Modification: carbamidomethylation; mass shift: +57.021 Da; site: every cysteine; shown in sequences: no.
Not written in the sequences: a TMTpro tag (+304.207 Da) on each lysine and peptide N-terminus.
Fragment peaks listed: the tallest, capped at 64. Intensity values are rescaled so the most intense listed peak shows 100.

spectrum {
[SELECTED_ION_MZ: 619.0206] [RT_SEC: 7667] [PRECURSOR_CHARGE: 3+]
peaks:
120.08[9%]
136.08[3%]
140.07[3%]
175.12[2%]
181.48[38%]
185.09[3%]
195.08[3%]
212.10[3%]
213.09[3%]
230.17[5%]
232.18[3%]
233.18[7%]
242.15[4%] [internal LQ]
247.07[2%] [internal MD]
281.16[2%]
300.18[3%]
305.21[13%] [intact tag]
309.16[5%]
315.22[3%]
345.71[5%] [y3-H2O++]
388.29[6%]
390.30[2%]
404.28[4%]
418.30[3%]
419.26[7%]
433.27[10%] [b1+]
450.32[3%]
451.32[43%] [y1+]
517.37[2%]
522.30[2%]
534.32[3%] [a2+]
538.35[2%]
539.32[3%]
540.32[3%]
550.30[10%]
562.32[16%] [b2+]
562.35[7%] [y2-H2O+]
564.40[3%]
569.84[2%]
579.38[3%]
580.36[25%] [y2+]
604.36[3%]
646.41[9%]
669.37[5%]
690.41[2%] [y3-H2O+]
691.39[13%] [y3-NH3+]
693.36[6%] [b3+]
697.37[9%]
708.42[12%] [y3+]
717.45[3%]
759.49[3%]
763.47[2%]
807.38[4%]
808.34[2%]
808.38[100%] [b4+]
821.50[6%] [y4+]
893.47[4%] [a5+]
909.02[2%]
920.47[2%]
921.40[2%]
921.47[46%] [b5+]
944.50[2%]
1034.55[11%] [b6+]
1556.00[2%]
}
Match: QEMDLLLQEK
Probability: 99%
Molecular formula: C69[13C]14H141N15[15N]4O25S
Share of listed intensity explained: 62%
Bond coverage: 9 of 9
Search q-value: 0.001
Residues the ladder does not order: none

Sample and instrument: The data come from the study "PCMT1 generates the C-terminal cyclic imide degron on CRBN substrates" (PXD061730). Species in the dataset: Homo sapiens and Mus musculus. Recorded for this sample: run type: fraction series; material: hippocampus; tmt channels: wild type and Crbn knockout mice (4 each); fraction: 4. Proteins were subjected to digestion with trypsin. Instrument: Orbitrap Eclipse, HCD.